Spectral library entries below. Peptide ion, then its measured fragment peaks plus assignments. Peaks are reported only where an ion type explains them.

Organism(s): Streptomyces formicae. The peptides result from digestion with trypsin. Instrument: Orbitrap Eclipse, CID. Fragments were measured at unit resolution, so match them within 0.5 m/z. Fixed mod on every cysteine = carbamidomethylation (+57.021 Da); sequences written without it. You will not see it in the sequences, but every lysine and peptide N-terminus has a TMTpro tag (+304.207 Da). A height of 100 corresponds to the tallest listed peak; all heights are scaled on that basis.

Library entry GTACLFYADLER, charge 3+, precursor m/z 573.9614
304.15 11 y2
347.68 7 b4++
383.61 9 y6++
404.15 42 b5++
457.17 23 y7++
477.77 100 b6++
513.77 25 y8++
532.21 29 y4
559.24 55 b7++
594.80 15 b8++
603.30 77 y5
652.20 7 b9++
694.30 24 b4
708.78 12 b10++
766.36 69 y6
767.32 21 y6 isotope
807.39 41 b5
808.36 12 b5 isotope
913.34 29 y7
914.41 14 y7 isotope
954.44 21 b6
Confidence in the match: 99%

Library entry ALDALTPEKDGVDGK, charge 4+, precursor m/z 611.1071
445.36 67 b6++
451.27 4 y1
508.38 8 y2
518.49 100 y9+++
552.37 15 y10+++
604.27 3 b3
623.37 27 y3
624.32 6 y3 isotope
663.88 4 y7++
675.39 9 b4
676.32 3 b4 isotope
722.38 2 y4
776.90 41 y9++
788.49 14 b5
789.42 4 b5 isotope
827.44 4 y10++
889.50 26 b6
890.55 13 b6 isotope
894.44 5 y6
Confidence in the match: 99%

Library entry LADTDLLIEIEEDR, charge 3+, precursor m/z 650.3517
290.15 17 y2
419.15 50 y3
420.13 11 y3 isotope
523.82 100 b7++
530.20 15 y4-H2O
548.25 59 y4
549.23 17 y4 isotope
576.33 13 a3
580.37 98 b8++
661.33 38 y5
662.37 20 y5 isotope
701.40 40 b10++
765.94 23 b11++
790.35 68 y6
791.36 40 y6 isotope
820.48 17 b5
903.44 36 y7
933.53 27 b6
1016.59 17 y8
1046.57 19 b7
Confidence in the match: 99%

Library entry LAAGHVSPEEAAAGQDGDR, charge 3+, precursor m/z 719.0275
347.21 21 y3
377.71 100 b5++
418.31 13 b1
427.29 61 b6++
462.21 22 y4
470.78 99 b7++
489.34 11 b2
519.26 13 b8++
556.31 9 y17+++
560.34 17 b3
583.77 14 b9++
590.19 9 y5
608.27 40 y12++
617.44 60 b4
618.39 12 b4 isotope
647.29 43 y6
648.44 45 b10++
651.81 16 y13++
683.85 62 b11++
692.21 8 y14-H2O++
701.33 22 y14++ or y7-NH3
710.41 10 b12-H2O++
754.37 30 b5
754.85 36 b13++
789.35 29 y8
790.45 8 y8 isotope
853.54 24 b6
860.41 25 y9
904.89 24 b16++
922.48 7 b7-H2O
940.52 29 b7
941.57 9 b7 isotope
989.44 15 y10
990.91 19 b18++
1215.51 98 y12
1216.54 46 y12 isotope
1302.55 75 y13
1303.55 39 y13 isotope
1401.64 14 y14
Confidence in the match: 99%

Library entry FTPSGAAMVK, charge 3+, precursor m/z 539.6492
341.18 6 y3++
433.25 12 b6++ or y1-H2O
451.30 93 y1
459.79 9 b7-H2O++
468.76 91 b7++
525.28 15 b8-H2O++ or a2
532.34 3 y2-H2O
550.40 47 y2
551.37 5 y2 isotope
553.33 12 b2
583.81 100 b9++ or y9++
681.42 11 y3
682.53 2 y3 isotope
936.47 14 b7
937.45 4 b7 isotope
Confidence in the match: 99%